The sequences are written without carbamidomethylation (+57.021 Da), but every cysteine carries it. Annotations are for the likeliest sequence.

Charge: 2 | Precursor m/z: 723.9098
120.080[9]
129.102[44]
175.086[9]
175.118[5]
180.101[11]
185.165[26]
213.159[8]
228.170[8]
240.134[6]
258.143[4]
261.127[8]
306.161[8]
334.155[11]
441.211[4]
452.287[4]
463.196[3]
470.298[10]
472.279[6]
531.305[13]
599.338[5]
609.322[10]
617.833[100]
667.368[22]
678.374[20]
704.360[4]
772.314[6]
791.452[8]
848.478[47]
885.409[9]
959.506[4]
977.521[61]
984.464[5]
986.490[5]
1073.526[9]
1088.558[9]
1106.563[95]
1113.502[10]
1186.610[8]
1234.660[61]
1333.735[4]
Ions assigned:
175.118: y1 +R
531.305: y4 +GLW
678.374: y5 +F
791.452: y6 +L
848.478: y7 +G
977.521: y8 +E
1106.563: y9 +E
1234.660: y10 +K
617.833: y10^2+
1333.735: y11 +V
667.368: y11^2+
213.159: b2 +IV
470.298: b4 +KE
599.338: b5 +E
959.506: y8-H2O
1088.558: y9-H2O
609.322: y10-NH3^2+
452.287: b4-H2O
185.165: a2
228.170: int. VK
240.134: int. KE-H2O
258.143: int. KE
120.080: immonium F
Best hit: IVKEEGLFGLWR [99%]
Modifications: none
Chemical formula: C69H107N17O17
Precursor error: +1.4 ppm
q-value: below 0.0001
Residues whose order the peaks leave open: G9-W11

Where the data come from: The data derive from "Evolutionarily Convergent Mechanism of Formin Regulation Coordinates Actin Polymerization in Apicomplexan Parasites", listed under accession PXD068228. Species of origin: Toxoplasma gondii ME49. Sample conditions: strain: ME49; extract: in-gel tryptic digest. Peptides were produced with trypsin as the protease. Mass spectrometer: Orbitrap Eclipse.